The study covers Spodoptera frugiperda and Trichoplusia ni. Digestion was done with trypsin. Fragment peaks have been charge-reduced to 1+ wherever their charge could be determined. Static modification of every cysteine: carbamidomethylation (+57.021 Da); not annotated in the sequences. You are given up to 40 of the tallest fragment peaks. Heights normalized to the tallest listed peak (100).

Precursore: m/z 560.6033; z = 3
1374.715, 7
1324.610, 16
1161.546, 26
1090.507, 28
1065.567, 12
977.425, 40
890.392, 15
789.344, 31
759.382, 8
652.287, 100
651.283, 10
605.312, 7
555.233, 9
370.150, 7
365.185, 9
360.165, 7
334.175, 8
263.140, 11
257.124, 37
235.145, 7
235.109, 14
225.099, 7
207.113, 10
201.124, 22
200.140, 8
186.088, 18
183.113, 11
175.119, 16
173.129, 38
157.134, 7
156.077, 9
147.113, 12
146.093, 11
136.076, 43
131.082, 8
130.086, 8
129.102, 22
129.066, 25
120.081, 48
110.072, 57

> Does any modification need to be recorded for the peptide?
No modifications to list.

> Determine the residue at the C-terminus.
Arginine [R].

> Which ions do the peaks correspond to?
y1 +R 175.119
y4 +YGC 555.233
y5 +P 652.287
y6 +H 789.344
y7 +T 890.392
y8 +S 977.425
y9 +L 1090.507
y10 +A 1161.546
y11 +Y 1324.610
b2 +AG 129.066
b3 +Q 257.124
internal LS-CO 173.129
internal LS-H2O 183.113
internal GQ 186.088
internal LS 201.124
internal YA-CO 207.113
internal YA 235.109
internal VY-CO 235.145
internal VY 263.140
internal VYA 334.175
imm. H 110.072
imm. Y 136.076

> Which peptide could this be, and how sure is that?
{"AGQVYALSTHPYGCR": "very strong"}

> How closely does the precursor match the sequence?
Calculated m/z: 560.6035; error: -0.3 ppm.